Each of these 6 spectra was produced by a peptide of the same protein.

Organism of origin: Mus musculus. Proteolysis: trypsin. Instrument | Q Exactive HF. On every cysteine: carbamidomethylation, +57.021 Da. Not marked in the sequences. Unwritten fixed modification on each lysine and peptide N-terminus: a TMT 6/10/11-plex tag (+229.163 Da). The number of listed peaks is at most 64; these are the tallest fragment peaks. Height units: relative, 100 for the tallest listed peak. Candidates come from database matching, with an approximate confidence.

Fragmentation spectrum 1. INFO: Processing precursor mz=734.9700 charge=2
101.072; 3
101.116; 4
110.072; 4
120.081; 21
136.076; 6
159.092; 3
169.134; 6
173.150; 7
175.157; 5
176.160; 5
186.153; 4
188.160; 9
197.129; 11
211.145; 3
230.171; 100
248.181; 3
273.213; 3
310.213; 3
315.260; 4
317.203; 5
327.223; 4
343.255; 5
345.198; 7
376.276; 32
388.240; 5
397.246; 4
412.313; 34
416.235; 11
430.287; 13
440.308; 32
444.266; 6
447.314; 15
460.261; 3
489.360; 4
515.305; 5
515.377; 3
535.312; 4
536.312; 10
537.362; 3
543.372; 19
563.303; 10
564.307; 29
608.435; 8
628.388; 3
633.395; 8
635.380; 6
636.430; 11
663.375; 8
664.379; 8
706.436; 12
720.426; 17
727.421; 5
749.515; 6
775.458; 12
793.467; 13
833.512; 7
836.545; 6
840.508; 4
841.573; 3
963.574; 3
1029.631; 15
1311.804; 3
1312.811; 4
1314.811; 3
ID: PLPVISWAK
Match probability: 99%
Ions assigned: {"immonium W": 159.092, "intact tag": 230.171, "internal LPV": 310.213, "b1": 327.223, "y1": 376.276, "internal PVIS": 397.246, "a2": 412.313, "y2-NH3": 430.287, "b2": 440.308, "y2": 447.314, "b3": 537.362, "a4": 608.435, "y3": 633.395, "b4": 636.430, "y4": 720.426, "b5": 749.515, "y5": 833.512, "b6": 836.545, "y7": 1029.631}

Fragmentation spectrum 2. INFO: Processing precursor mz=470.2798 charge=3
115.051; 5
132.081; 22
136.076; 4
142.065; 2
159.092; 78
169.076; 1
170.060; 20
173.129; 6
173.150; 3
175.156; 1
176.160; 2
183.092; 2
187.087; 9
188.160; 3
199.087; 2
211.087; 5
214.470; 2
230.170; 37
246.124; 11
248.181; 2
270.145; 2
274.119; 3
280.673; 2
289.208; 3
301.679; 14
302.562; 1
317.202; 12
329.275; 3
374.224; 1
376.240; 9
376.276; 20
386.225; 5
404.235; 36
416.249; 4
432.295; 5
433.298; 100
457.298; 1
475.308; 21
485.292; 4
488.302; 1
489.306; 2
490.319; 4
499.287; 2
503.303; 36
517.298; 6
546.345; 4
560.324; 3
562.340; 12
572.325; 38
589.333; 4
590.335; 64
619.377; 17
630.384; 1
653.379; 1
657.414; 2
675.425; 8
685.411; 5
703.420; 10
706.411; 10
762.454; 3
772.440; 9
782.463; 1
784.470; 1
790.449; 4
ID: SSVSLSWGK
Match probability: 99%
Ions assigned: {"immonium W": 159.092, "intact tag": 230.170, "internal SW-CO": 246.124, "internal SW": 274.119, "a1": 289.208, "y3-NH3^2+": 301.679, "b1": 317.202, "a2": 376.240, "y1": 376.276, "b2-H2O": 386.225, "b2": 404.235, "y2": 433.298, "a3": 475.308, "b3-H2O": 485.292, "b3": 503.303, "a4": 562.340, "b4-H2O": 572.325, "b4": 590.335, "y3": 619.377, "a5": 675.425, "b5-H2O": 685.411, "b5": 703.420, "y4": 706.411, "a6": 762.454, "b6-H2O": 772.440, "b6": 790.449}

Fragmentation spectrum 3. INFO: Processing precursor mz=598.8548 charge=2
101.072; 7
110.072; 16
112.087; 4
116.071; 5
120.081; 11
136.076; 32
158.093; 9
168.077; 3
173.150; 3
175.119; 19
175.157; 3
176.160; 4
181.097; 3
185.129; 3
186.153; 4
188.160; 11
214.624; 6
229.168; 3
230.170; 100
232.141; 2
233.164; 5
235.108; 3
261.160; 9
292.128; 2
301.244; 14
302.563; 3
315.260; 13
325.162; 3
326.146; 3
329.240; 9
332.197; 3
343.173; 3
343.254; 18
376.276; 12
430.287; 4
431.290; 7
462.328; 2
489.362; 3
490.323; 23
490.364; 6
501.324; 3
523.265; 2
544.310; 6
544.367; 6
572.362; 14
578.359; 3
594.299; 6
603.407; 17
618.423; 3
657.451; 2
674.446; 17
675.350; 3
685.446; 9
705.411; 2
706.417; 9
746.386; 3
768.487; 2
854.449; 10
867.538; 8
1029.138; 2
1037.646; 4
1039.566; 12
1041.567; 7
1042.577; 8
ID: LFIAYQGR
Match probability: 98%
Ions assigned: {"immonium Q": 101.072, "immonium R-NH3": 112.087, "immonium F": 120.081, "immonium Y": 136.076, "y1-NH3": 158.093, "y1": 175.119, "intact tag": 230.170, "y2": 232.141, "a1": 315.260, "internal FIA": 332.197, "y3-NH3": 343.173, "b1": 343.254, "a2": 462.328, "b2": 490.323, "y4": 523.265, "y5": 594.299, "b3": 603.407, "b4": 674.446, "y7": 854.449}

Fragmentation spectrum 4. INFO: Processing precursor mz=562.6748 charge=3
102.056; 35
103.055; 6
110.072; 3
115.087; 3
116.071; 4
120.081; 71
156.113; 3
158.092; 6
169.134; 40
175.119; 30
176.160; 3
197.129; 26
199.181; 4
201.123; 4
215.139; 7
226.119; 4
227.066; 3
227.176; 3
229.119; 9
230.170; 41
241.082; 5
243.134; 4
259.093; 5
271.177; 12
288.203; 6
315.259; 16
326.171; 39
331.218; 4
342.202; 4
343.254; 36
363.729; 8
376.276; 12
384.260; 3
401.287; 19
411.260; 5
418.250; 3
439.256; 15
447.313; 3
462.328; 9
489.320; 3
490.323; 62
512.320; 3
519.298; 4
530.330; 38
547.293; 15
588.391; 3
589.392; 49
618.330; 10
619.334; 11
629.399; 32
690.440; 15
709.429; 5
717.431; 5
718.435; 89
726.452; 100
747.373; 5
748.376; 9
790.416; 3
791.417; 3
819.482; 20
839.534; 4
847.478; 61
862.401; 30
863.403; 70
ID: LFVEEIPVEIIR
Match probability: 99%
Ions assigned: {"immonium E": 102.056, "immonium F": 120.081, "y1-NH3": 158.092, "internal PV-CO": 169.134, "y1": 175.119, "internal PV": 197.129, "internal II-CO": 199.181, "internal VE-CO": 201.123, "internal EI-CO": 215.139, "internal II": 227.176, "internal VE": 229.119, "intact tag": 230.170, "internal EE-H2O": 241.082, "internal EI": 243.134, "internal EE": 259.093, "y2-NH3": 271.177, "y2": 288.203, "a1": 315.259, "internal PVE": 326.171, "internal VEI": 342.202, "b1": 343.254, "y6^2+": 363.729, "y3-NH3": 384.260, "y3": 401.287, "internal EIPV": 439.256, "a2": 462.328, "b2": 490.323, "y4-H2O": 512.320, "y4": 530.330, "b3": 589.392, "y5": 629.399, "a4": 690.440, "y6-NH3": 709.429, "b4": 718.435, "y6": 726.452, "a5": 819.482, "y7": 839.534, "b5": 847.478}

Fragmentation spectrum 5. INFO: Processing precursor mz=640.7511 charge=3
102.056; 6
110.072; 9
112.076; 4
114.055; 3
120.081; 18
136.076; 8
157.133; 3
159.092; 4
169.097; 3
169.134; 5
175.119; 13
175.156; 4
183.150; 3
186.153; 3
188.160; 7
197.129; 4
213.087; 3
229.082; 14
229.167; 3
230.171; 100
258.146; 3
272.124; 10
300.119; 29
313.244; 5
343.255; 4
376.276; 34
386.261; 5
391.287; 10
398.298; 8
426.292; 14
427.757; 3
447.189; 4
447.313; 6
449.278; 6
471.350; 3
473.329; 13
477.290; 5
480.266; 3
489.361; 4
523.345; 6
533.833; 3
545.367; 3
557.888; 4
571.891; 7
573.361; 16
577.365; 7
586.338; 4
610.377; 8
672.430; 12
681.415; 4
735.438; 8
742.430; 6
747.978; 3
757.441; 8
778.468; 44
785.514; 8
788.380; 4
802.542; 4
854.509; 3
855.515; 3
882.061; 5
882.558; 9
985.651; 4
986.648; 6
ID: PVFVLKPASFK
Match probability: 99%
Ions assigned: {"immonium F": 120.081, "intact tag": 230.171, "y1": 376.276, "a2": 398.298, "b2": 426.292, "y2": 523.345, "a3": 545.367, "b6^2+": 571.891, "b3": 573.361, "y3": 610.377, "b4": 672.430, "y4": 681.415, "y9^2+": 747.978, "y5": 778.468, "b5": 785.514}

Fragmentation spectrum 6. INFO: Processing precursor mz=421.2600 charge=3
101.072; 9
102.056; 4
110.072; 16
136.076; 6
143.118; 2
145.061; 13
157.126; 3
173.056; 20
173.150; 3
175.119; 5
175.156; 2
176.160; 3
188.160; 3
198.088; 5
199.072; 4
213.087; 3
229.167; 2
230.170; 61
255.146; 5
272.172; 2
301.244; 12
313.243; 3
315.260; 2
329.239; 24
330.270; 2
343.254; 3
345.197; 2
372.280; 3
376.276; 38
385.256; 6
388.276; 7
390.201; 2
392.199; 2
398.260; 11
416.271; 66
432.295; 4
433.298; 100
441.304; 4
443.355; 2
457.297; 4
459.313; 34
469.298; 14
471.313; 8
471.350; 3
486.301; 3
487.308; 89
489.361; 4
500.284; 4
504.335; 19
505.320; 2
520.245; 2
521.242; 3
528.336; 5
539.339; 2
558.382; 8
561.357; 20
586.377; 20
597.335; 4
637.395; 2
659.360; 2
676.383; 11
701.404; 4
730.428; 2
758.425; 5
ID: VSAVN(deam)GAGK
Match probability: 90%
Ions assigned: {"internal N(deam)G-CO": 145.061, "internal N(deam)G": 173.056, "intact tag": 230.170, "a1": 301.244, "b1": 329.239, "y1": 376.276, "a2": 388.276, "b2-H2O": 398.260, "b2": 416.271, "y2": 433.298, "a3": 459.313, "b3-H2O": 469.298, "b3": 487.308, "y3": 504.335, "a4": 558.382, "y4": 561.357, "b4": 586.377, "y5-NH3": 659.360, "y5": 676.383, "b5": 701.404, "a6": 730.428, "b6": 758.425}

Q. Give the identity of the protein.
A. Titin (Ttn, A2ASS6).